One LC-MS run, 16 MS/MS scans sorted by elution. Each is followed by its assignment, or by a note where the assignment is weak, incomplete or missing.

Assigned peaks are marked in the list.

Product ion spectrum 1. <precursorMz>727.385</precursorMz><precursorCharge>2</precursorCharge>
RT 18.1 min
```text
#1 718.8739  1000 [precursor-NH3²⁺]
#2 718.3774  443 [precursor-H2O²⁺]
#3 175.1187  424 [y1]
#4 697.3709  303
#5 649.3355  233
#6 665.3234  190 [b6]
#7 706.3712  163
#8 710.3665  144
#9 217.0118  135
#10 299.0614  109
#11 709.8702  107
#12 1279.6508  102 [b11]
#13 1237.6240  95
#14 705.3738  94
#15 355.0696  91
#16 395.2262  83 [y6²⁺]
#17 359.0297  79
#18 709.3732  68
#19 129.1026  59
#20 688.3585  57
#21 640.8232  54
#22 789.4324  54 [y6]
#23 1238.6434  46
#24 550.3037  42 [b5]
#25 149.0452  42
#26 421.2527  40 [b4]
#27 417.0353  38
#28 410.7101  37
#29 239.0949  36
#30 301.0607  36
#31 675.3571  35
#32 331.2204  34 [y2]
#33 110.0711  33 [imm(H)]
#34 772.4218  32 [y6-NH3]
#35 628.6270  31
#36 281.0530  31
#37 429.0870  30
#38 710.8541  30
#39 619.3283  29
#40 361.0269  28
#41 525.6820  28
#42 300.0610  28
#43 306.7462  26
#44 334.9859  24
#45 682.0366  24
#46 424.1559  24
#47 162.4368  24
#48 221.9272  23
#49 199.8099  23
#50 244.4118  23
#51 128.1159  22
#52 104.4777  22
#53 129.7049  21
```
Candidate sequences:
- LGIHEDSTNRRR	probable, 90%
Molecular formula: C58H100N24O20
Matched intensity: 49%
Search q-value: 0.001
Taxon: Mus musculus

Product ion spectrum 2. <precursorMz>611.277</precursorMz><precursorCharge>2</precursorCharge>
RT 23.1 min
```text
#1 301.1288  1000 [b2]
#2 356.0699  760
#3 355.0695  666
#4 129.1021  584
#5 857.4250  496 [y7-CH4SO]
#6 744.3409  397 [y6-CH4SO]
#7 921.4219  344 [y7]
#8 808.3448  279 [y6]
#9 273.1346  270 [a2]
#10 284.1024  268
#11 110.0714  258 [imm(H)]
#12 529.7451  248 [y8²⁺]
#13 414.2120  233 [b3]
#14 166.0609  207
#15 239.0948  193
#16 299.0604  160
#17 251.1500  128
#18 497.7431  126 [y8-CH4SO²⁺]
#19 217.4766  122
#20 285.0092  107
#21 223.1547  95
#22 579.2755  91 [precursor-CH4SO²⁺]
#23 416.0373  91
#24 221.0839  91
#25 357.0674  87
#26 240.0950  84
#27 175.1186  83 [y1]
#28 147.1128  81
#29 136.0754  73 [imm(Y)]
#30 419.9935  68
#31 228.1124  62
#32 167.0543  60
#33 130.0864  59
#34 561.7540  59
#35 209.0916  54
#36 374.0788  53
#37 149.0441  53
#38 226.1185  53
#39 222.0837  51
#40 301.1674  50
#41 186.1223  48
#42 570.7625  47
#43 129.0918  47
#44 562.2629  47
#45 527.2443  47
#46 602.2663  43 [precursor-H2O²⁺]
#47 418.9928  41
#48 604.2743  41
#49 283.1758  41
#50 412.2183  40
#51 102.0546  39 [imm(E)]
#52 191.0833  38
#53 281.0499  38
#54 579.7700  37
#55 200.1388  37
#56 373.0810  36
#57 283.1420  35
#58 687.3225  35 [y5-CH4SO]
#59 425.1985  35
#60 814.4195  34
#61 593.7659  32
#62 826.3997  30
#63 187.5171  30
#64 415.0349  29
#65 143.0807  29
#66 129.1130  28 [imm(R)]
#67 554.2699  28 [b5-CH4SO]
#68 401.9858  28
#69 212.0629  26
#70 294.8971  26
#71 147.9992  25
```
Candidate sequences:
- YHLGM(+15.99)YHER	secure, 99%
Molecular formula: C54H76N16O15S
Matched intensity: 43%
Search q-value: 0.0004
Taxon: Mus musculus

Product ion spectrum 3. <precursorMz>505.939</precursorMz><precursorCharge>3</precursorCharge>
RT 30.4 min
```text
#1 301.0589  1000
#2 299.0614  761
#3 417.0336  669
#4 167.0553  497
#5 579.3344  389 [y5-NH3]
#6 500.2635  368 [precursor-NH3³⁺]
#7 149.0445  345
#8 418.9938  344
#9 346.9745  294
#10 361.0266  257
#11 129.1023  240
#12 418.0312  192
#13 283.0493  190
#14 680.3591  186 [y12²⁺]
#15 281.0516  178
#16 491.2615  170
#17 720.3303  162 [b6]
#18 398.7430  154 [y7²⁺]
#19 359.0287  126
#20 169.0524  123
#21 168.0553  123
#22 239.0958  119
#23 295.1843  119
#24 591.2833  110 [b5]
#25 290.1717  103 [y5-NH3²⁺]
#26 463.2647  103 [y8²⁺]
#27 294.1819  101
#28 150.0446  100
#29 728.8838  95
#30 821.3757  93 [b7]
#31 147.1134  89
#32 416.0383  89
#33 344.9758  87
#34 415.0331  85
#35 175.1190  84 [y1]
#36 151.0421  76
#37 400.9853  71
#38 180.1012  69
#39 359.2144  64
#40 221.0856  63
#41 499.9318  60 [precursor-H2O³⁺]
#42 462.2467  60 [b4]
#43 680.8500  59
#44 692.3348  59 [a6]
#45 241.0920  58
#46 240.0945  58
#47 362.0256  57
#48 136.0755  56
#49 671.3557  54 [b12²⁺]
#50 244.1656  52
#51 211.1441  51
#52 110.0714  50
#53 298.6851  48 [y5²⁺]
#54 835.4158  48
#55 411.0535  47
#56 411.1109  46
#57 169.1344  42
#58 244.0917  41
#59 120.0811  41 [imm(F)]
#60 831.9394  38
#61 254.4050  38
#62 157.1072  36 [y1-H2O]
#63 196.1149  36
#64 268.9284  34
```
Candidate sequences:
- RGTFEETVPRAPR	secure, 99%
Molecular formula: C65H106N22O20
Matched intensity: 22%
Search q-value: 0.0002

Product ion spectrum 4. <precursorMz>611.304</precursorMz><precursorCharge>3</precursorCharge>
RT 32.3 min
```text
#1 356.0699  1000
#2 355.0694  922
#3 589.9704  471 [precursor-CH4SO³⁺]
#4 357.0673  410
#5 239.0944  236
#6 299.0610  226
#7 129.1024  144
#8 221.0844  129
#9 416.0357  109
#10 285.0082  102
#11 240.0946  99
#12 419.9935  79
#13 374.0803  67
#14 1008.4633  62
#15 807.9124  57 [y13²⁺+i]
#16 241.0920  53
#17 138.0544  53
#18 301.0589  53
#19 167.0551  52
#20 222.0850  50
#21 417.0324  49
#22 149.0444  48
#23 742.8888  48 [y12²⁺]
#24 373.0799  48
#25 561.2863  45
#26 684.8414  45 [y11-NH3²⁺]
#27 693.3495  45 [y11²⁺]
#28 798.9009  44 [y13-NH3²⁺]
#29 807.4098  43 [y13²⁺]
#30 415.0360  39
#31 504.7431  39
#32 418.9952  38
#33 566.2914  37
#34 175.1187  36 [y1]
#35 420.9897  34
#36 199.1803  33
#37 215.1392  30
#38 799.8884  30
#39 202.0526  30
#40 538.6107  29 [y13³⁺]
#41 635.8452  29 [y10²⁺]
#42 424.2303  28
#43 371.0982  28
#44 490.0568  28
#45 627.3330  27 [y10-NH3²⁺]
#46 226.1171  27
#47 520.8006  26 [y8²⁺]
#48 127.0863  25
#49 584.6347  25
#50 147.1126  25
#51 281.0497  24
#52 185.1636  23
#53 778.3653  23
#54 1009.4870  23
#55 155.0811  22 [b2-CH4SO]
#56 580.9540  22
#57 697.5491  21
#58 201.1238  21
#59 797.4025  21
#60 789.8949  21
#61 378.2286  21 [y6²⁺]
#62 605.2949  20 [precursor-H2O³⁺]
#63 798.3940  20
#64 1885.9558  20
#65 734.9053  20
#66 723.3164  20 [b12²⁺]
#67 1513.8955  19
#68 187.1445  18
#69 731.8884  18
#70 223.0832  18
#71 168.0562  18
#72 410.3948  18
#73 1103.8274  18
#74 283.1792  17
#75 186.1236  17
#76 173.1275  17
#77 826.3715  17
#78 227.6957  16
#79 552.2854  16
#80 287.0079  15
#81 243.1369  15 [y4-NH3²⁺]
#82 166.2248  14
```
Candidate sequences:
- AM(+15.99)EVDTEERPRDLVR	probable, 90%
Molecular formula: C74H126N24O28S
Matched intensity: 16%
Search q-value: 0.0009
Taxon: Mus musculus

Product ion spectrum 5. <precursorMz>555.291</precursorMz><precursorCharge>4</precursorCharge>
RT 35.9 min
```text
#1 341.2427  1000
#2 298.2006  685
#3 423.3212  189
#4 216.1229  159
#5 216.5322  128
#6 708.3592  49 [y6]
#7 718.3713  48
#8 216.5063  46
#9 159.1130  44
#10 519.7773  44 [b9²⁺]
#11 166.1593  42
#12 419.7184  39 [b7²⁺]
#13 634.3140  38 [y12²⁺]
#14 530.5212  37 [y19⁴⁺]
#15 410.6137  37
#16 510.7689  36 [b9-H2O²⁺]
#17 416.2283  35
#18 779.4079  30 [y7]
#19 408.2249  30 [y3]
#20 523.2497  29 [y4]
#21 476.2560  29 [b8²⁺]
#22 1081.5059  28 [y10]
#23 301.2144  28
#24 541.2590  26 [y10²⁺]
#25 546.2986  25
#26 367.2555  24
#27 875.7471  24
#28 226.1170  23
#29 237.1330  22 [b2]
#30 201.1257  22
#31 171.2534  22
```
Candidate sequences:
- VHRFPSNISVTNSAGKDFNK	probable, 90%
Molecular formula: C97H152N30O30
Matched intensity: 15%
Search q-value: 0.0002
Taxon: Mus musculus

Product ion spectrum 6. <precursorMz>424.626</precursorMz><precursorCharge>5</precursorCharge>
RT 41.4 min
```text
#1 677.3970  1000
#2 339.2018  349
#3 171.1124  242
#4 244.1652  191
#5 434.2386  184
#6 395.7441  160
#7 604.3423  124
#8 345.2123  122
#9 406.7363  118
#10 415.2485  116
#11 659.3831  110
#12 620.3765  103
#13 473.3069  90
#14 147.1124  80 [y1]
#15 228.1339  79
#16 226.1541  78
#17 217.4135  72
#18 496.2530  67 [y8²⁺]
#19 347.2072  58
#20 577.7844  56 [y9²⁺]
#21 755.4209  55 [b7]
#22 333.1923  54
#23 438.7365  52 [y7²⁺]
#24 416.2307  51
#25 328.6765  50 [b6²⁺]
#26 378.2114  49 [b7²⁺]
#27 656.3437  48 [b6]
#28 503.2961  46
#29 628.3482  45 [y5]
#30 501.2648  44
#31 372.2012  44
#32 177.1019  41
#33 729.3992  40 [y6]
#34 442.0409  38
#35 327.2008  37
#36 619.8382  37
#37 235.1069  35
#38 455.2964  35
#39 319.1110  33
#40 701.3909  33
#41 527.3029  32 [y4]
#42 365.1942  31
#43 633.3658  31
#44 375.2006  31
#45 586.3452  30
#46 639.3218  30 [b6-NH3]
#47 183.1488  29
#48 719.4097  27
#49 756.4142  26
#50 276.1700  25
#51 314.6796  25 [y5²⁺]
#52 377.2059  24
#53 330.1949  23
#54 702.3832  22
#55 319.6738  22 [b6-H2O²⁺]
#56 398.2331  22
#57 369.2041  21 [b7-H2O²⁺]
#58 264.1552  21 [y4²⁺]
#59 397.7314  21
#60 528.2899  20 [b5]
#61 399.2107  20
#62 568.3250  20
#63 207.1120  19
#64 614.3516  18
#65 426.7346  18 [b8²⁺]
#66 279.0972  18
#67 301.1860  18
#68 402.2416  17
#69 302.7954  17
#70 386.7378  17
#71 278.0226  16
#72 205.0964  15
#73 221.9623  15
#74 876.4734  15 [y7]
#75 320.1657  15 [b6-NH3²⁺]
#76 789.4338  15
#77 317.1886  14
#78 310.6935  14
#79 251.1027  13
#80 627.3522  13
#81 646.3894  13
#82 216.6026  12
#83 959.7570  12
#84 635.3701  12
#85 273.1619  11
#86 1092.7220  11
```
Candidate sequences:
- QGRSVQVPIYDFTTHSRK	probable, 90%
Molecular formula: C93H147N29O28
Matched intensity: 15%
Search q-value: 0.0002
Taxon: Mus musculus

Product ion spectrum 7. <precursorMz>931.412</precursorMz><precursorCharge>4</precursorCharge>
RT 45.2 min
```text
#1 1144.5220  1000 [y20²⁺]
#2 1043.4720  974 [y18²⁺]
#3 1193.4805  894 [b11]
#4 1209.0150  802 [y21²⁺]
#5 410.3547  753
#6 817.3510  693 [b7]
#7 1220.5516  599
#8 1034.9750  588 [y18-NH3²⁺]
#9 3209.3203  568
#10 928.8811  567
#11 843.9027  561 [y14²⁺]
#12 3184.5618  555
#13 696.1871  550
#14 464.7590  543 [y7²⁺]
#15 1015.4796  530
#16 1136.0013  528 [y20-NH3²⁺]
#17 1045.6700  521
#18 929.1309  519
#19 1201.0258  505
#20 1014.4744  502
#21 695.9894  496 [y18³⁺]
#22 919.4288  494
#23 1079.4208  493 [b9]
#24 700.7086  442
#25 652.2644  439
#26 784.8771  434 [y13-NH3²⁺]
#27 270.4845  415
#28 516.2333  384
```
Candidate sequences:
- TDEDRTVM(+15.99)DGGLESDGPNMTENGLEDESRPQRR	uncertain, 60%
- something unlisted	uncertain, 40%

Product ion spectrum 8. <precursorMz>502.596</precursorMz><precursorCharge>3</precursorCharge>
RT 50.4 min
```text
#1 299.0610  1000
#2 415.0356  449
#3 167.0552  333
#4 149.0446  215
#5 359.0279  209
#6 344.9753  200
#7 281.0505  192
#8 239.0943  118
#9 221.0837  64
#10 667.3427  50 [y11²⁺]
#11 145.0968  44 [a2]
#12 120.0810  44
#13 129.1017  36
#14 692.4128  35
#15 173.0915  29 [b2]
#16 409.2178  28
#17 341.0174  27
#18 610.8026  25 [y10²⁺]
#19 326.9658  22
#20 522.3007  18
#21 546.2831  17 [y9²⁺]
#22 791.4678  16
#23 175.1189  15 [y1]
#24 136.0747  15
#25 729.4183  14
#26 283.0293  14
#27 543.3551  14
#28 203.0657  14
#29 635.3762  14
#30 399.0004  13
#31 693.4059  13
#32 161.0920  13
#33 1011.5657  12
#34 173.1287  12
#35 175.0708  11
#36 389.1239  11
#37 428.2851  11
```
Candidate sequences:
- TALENMLTETRAR	probable, 90%
Molecular formula: C61H108N20O22S
Matched intensity: 5%
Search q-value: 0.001
Taxon: Mus musculus

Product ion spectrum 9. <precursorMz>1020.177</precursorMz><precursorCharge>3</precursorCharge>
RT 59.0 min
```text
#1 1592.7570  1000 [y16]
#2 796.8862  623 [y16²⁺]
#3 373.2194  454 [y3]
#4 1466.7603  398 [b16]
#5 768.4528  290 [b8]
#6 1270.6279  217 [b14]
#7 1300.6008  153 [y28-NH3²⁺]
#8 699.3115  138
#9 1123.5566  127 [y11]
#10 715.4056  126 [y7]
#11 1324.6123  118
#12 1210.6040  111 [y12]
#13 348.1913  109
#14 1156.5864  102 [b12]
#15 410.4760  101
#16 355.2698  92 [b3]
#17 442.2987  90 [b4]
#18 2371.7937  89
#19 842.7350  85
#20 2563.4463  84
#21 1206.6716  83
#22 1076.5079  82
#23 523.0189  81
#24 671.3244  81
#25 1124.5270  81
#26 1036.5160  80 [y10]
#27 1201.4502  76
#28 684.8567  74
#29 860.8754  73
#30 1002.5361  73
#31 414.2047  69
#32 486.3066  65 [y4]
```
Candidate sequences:
- KLISPASAPGSM(+15.99)GGPVPGNNSSSSFSAAIPTR	probable, 90%
Molecular formula: C130H212N38O45S
Matched intensity: 72%
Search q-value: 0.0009
Taxon: Mus musculus

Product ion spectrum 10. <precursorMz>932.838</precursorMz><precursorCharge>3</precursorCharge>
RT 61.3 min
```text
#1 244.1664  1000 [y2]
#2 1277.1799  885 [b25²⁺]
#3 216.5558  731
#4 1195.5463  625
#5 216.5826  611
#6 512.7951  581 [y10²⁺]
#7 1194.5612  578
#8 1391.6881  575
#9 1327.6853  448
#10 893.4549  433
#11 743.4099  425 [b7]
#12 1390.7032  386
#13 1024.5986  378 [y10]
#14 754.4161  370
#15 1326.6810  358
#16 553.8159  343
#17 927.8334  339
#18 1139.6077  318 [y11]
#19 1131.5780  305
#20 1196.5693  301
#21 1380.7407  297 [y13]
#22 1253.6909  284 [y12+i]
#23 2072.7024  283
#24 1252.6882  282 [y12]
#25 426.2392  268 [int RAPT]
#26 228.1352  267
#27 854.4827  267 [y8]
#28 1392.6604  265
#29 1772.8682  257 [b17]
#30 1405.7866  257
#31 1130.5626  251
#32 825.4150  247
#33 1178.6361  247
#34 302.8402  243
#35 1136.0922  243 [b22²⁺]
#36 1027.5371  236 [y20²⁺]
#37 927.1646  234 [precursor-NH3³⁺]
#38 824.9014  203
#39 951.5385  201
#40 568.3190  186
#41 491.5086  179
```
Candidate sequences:
- FGRAPTLPSSTSTLQLDGLTRAPGQPK	probable, 90%
Molecular formula: C122H202N36O39
Matched intensity: 39%
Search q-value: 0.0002
Taxon: Mus musculus

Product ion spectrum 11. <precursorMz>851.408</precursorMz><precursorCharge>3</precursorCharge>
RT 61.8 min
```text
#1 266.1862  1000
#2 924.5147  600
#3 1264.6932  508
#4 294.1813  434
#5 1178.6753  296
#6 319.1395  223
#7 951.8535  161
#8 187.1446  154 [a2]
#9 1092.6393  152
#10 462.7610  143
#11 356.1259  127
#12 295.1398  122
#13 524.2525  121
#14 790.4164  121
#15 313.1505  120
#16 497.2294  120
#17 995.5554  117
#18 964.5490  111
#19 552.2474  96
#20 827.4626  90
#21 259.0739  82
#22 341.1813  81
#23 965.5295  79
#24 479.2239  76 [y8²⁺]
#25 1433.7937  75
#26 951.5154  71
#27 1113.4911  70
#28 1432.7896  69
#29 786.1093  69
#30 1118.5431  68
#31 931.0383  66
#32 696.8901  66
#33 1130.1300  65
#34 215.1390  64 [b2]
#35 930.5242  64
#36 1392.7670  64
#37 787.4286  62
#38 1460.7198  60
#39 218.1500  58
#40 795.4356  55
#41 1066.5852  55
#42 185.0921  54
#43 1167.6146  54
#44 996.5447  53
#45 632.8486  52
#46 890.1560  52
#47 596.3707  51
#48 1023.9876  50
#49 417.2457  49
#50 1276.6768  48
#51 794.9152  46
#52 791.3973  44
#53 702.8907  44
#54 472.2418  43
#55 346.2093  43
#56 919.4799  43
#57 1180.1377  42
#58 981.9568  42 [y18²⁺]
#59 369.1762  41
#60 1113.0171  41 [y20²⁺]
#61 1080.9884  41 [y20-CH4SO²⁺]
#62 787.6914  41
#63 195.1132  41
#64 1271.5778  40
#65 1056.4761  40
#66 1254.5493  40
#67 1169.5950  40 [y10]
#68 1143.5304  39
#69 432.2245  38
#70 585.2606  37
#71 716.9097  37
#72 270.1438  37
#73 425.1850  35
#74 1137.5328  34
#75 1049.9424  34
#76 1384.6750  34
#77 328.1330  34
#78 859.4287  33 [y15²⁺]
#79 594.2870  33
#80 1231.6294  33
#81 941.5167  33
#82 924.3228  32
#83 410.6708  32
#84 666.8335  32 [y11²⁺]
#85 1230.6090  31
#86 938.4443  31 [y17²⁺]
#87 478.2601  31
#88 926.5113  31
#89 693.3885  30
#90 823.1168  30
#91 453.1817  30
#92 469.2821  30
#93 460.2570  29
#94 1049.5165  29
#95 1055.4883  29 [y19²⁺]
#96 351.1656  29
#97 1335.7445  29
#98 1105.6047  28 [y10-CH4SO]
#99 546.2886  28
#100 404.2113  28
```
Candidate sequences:
- TIIDM(+15.99)SSANGVDYVIM(+15.99)GMPHRGR	uncertain, 45%
- TIIDM(+15.99)SSANGVDYVIMGM(+15.99)PHRGR	uncertain, 45%
The site of the modification is ambiguous.
Taxon: Mus musculus

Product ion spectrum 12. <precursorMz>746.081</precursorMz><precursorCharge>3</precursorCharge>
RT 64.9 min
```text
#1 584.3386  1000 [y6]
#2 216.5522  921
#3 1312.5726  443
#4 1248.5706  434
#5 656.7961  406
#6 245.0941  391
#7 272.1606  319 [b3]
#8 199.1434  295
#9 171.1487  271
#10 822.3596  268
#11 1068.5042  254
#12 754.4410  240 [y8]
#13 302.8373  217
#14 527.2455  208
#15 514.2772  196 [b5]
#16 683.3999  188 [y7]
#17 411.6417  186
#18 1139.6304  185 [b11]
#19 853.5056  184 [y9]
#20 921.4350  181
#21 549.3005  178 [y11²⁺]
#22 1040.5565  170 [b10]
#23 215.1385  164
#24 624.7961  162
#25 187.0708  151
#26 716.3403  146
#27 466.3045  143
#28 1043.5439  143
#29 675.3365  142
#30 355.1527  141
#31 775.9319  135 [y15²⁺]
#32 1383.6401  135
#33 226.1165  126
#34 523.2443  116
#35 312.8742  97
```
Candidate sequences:
- SAILEATPKEVPM(+15.99)VAVPPVGSK	probable, 90%
Molecular formula: C100H170N24O31S
Matched intensity: 31%
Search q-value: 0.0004
Taxon: Mus musculus

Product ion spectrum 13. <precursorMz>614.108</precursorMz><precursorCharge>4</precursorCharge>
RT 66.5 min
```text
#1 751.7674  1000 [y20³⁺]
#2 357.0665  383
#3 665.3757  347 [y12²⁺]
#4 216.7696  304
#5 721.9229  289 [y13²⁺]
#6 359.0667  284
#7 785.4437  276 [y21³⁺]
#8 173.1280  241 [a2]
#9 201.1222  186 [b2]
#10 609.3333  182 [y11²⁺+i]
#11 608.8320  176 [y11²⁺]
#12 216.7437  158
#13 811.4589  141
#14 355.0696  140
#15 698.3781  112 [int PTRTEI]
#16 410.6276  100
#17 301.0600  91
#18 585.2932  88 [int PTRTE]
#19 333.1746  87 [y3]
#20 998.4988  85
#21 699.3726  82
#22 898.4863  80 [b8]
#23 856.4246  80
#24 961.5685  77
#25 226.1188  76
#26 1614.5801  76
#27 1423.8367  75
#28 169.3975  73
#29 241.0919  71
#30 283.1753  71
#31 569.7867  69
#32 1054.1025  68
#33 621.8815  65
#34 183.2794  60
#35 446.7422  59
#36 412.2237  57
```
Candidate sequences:
- VTPTRTEIIILATRTQNVLGEK	probable, 90%
Molecular formula: C107H189N31O34
Matched intensity: 53%
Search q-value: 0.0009
Taxon: Mus musculus

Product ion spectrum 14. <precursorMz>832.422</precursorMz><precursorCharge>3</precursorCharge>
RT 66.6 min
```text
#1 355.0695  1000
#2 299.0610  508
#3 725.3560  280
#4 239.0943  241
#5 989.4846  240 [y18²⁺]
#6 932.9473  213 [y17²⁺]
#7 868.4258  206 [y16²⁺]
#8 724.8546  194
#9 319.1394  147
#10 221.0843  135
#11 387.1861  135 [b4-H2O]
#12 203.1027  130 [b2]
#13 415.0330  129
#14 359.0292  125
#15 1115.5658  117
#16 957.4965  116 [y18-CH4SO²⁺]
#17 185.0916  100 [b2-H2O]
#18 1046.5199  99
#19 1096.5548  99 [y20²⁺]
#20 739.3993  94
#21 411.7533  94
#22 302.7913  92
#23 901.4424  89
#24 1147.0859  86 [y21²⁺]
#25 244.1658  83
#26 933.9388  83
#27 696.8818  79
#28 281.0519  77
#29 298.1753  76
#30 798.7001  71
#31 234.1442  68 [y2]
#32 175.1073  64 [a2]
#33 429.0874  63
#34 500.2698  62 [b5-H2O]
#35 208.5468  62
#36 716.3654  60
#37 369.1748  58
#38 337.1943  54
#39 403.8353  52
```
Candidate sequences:
- TTTTLIEPIRLGGISSTEEM(+15.99)DSK	probable, 90%
Molecular formula: C104H179N27O41S
Matched intensity: 27%
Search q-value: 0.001
Taxon: Mus musculus

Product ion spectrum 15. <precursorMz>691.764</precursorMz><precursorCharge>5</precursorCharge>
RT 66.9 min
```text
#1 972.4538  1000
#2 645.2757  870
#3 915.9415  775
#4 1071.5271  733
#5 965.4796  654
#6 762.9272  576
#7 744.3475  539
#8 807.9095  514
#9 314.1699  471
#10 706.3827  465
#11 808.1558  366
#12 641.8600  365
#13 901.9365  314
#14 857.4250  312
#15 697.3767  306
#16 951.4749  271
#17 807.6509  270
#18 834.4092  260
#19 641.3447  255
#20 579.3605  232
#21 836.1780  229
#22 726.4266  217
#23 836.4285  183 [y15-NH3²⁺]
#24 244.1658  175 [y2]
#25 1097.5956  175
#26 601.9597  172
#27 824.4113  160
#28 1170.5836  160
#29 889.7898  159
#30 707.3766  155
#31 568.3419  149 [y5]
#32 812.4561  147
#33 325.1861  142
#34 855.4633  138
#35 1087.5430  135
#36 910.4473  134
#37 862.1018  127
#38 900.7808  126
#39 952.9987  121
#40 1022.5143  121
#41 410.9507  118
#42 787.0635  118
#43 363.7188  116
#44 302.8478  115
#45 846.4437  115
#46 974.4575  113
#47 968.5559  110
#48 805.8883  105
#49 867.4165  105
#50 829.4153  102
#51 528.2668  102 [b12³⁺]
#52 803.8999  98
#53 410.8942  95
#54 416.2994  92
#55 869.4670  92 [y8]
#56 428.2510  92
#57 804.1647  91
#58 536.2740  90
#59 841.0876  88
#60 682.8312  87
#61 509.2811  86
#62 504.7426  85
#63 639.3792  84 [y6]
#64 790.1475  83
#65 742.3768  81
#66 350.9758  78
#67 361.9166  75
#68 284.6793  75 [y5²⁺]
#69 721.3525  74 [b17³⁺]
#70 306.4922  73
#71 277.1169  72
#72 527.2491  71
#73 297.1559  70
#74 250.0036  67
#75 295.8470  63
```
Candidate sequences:
- IWHHSFYNELRVALEEHPTLLTEAPLNPK	probable, 90%
Molecular formula: C160H240N42O44
Matched intensity: 6%
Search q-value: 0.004
Taxon: Mus musculus

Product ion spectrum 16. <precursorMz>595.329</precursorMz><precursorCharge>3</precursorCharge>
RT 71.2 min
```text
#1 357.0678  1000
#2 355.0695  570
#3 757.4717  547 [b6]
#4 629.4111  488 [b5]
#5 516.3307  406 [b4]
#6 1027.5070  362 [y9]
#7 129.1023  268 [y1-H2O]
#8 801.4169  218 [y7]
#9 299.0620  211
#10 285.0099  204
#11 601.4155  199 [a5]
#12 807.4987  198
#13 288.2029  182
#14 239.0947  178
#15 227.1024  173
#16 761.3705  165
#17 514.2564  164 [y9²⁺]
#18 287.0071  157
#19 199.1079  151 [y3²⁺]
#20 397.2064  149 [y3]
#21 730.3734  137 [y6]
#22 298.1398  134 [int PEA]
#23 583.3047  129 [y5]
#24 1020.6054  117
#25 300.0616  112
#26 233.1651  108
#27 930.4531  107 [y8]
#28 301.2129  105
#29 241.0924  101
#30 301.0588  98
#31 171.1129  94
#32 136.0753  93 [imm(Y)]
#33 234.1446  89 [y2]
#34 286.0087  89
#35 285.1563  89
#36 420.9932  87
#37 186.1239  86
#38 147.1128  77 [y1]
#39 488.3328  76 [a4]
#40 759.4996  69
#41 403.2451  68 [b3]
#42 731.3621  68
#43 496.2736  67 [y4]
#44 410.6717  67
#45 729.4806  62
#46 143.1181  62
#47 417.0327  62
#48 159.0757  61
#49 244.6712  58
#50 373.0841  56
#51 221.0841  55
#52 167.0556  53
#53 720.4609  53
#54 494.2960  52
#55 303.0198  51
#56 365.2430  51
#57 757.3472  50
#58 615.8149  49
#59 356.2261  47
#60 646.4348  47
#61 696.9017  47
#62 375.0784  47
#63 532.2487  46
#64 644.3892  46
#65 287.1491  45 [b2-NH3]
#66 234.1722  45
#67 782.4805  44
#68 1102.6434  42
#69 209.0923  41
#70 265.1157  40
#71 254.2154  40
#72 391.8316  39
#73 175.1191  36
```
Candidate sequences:
- FRVLIQPEAFSVYSK	secure, 99%
Molecular formula: C85H130N20O22
Matched intensity: 41%
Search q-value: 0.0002
Taxon: Mus musculus
Looks chimeric with: VANVSLLALYK/2 at m/z 595.86, with b2 171.1129, b3 285.1563, y4 494.2960, y6 720.4609, y7 807.4987, y9 1020.6054

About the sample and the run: The biological source of the sample is Mus musculus. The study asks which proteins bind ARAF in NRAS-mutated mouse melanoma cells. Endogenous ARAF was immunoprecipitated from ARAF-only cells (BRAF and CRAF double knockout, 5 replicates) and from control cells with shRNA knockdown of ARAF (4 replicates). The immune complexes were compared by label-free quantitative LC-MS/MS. Experimental condition: strain: NRAS-mutated mouse melanoma cells; material: cultured melanoma cells; medium: HAM F-12 with 10% fetal bovine serum; extract: anti-ARAF immunoprecipitation, on-bead tryptic digest. The digestion used trypsin. Acquisition details: instrument Q Exactive HF-X, fragmentation HCD.